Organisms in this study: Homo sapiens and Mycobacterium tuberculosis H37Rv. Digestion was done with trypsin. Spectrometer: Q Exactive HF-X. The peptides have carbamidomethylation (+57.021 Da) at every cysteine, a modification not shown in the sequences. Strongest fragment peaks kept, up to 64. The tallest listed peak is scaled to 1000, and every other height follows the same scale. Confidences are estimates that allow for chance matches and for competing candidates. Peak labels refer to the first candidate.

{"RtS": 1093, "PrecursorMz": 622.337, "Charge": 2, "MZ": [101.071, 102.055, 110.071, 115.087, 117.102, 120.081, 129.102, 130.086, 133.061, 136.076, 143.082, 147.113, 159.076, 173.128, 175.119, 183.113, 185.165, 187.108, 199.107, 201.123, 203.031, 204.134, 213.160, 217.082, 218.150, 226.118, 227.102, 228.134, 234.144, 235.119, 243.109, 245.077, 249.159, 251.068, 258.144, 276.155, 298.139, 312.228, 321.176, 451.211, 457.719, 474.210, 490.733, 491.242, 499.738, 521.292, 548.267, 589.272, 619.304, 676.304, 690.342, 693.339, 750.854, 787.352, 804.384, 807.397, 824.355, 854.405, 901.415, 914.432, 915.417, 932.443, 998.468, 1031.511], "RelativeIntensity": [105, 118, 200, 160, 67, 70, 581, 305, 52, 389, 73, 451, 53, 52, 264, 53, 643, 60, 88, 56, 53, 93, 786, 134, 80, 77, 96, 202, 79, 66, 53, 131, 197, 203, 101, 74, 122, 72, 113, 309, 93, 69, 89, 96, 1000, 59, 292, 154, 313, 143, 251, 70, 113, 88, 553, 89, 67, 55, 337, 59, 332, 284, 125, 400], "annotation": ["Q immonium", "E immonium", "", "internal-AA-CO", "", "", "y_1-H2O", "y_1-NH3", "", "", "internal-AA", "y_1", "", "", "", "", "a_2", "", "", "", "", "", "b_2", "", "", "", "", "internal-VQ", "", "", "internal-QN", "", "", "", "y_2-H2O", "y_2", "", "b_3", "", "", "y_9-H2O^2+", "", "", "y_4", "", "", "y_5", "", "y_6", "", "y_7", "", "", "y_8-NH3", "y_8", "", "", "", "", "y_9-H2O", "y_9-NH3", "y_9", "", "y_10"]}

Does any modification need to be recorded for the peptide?
None to report.

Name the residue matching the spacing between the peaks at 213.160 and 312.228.
The residue mass of valine (V) is 99.068, which matches the gap of 99.068.

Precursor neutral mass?
Taking the proton mass 1.00728 off the m/z and then multiplying by 2 gives 1242.659 Da.

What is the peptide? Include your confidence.
VLVQNAAGSQEK, 99%

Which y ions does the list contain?
y1, y2, y4, y5, y6, y7, y8, y9 and y10.

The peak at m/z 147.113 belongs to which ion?
m/z 147.113 = y_1; the last residue (K), charge 1+.

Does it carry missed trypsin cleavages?
Missed sites: 0.

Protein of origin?
Talin-1 (TLN1, Q9Y490, Homo sapiens), residues 2032 to 2043.